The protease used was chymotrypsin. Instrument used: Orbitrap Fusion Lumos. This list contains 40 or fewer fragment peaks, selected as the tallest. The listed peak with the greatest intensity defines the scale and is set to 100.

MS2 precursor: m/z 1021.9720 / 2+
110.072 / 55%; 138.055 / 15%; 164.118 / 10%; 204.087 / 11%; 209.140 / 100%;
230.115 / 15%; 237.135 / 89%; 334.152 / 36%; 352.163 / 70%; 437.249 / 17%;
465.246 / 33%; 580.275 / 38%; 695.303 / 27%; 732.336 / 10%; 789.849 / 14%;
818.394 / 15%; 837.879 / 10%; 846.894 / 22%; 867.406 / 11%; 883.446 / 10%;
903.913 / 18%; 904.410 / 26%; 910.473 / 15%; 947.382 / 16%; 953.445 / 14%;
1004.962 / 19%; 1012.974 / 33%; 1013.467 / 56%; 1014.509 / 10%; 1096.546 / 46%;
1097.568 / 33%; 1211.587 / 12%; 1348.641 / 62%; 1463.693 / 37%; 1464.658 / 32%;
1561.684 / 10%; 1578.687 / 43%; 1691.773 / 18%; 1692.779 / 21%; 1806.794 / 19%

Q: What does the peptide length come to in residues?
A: The peptide has 16 residues.

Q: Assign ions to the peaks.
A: 910.47 = y7, 1096.55 = y8, 1211.59 = y9, 1348.64 = y10, 1463.69 = y11, 732.34 = y11^2, 1578.69 = y12, 789.85 = y12^2, 1691.77 = y13, 1806.79 = y14, 903.91 = y14^2, 953.45 = y15^2, 237.14 = b2, 352.16 = b3, 465.25 = b4, 580.28 = b5, 695.30 = b6, 947.38 = b8, 867.41 = b14^2, 1561.68 = y12-17, 837.88 = y13-17^2, 334.15 = b3-18, 209.14 = a2, 437.25 = a4, 1012.97 = parent-18^2, 1013.47 = parent-17^2, 110.07 = imm H, 904.41 = y14^2 M+1, 1692.78 = y13 M+1

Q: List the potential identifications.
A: HVDIN(deam)DHDWTRKSQQY
Match probability: 0.98